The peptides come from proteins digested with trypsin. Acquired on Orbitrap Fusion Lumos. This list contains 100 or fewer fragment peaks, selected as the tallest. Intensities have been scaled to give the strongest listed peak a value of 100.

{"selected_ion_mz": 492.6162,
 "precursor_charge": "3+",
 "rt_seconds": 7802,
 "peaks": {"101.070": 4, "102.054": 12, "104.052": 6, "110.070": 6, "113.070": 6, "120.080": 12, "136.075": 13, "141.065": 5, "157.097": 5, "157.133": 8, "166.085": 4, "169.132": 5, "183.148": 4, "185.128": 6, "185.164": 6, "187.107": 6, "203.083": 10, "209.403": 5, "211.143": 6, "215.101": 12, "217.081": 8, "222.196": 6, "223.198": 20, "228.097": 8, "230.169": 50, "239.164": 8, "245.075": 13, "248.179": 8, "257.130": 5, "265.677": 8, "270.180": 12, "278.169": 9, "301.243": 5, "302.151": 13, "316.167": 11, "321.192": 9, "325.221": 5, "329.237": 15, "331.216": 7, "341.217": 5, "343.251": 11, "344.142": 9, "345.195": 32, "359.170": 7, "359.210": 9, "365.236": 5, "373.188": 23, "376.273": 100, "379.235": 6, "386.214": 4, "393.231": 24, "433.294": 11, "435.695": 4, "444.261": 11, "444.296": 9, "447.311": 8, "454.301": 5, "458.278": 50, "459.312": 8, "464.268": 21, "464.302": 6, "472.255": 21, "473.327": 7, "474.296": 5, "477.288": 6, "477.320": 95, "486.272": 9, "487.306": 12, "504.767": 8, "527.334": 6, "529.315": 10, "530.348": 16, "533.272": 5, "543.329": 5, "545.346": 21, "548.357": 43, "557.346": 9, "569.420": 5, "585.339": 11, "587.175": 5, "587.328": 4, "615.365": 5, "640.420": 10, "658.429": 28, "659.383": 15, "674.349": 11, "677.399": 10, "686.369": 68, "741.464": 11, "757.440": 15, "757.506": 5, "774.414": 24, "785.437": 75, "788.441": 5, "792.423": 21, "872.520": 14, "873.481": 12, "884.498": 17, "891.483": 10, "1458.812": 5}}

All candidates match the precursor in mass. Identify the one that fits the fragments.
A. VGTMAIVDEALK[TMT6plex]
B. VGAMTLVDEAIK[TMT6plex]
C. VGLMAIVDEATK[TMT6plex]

Answer: C

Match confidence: almost certain
Explained peaks:
  102.05 imm E
  104.05 imm M
  157.10 b2
  230.17 whole tag
  239.16 y2^2
  265.68 y3-H2O^2
  270.18 b3
  302.15 internal-GLM
  316.17 internal-LMA
  344.14 internal-VDE
  373.19 internal-GLMA
  376.27 y1
  444.26 a5
  459.31 y2-H2O
  472.26 b5
  477.32 y2
  530.35 y3-H2O
  548.36 y3
  557.35 a6
  585.34 b6
  659.38 y4-H2O
  677.40 y4
  774.41 y5-H2O
  792.42 y5
  873.48 y6-H2O